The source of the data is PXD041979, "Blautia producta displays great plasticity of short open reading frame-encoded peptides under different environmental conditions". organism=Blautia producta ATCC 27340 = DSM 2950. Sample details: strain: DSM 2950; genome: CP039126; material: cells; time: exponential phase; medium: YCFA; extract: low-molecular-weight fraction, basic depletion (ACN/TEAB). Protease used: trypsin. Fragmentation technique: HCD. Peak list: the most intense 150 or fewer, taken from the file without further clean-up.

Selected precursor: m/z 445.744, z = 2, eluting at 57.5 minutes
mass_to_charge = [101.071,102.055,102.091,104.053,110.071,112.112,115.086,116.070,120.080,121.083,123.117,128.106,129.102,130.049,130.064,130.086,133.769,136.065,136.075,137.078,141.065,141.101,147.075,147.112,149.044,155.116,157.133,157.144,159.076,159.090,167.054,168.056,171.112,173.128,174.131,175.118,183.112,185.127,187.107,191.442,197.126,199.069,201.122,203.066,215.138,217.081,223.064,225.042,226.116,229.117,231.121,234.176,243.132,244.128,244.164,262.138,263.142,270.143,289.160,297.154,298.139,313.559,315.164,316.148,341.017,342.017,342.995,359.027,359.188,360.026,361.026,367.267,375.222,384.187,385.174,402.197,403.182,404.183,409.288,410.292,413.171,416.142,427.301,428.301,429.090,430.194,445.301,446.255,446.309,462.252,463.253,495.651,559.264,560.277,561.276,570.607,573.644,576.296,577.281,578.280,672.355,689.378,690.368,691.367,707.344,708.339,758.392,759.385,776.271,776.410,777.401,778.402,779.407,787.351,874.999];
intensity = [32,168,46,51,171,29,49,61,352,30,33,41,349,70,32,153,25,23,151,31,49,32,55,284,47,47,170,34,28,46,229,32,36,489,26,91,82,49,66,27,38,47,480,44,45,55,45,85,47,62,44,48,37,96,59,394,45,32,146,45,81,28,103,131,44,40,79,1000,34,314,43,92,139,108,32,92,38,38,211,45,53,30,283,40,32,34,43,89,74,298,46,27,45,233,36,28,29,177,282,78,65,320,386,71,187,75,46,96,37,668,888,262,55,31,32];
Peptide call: ISLN[Deamidated]SIDK (0.95)
Formula: C38H67N9O15; Calculated mass: 889.4757 Da; Share of listed intensity explained: 39%; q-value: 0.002; Taxon: Blautia producta
Ions assigned:
129.102  y1-H2O
130.086  y1-NH3
147.112  y1
173.128  a2
174.131  a2 iso1
183.112  b2-H2O
201.122  b2
244.128  y2-H2O
262.138  y2
263.142  y2 iso1
298.139  internal-SLN[Deamidated]-H2O
316.148  internal-SLN[Deamidated]
375.222  y3
403.182  internal-SLN[Deamidated]S
462.252  y4
463.253  y4 iso1
559.264  y5-H2O
577.281  y5
578.280  y5 iso1
672.355  y6-H2O
690.368  y6
691.367  y6 iso1
759.385  y7-H2O
777.401  y7
778.402  y7 iso1
779.407  y7 iso2